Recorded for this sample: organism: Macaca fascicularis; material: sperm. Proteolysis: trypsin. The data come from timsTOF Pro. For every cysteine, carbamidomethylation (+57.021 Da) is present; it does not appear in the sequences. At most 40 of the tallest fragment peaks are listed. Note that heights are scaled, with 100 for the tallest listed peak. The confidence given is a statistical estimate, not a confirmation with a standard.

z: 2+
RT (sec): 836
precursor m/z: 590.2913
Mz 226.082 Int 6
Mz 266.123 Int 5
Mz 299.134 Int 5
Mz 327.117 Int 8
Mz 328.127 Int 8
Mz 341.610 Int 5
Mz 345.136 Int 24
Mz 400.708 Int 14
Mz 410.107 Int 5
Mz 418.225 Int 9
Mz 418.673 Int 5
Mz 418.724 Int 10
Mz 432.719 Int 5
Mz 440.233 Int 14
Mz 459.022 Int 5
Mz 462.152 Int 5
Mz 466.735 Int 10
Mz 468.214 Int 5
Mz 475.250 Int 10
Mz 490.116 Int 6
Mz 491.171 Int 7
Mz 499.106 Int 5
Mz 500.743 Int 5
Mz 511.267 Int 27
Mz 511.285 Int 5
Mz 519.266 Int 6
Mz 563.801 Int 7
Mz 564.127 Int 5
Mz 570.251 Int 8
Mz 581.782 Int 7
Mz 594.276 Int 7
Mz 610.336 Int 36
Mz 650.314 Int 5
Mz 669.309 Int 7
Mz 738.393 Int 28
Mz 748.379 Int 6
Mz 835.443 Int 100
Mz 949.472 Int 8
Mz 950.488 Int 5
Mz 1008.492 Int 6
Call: TENPQVAQHR (confidence 0.99)
Mods: none; Molecular formula: C48H78N18O17; Theoretical neutral mass: 1178.5792 Da; Bonds covered: 6 of 9; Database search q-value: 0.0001; Specificity: one end was not made by the enzyme; Residues whose order the peaks leave open: T1-E2, Q8-R10
Ions assigned:
266.12  int. QH
345.14  b3
418.23  y7^2
440.23  y3
466.74  y8-NH3^2
475.25  y8^2
511.27  y4
570.25  b5
581.78  precursor-NH3^2
610.34  y5
669.31  b6
738.39  y6
835.44  y7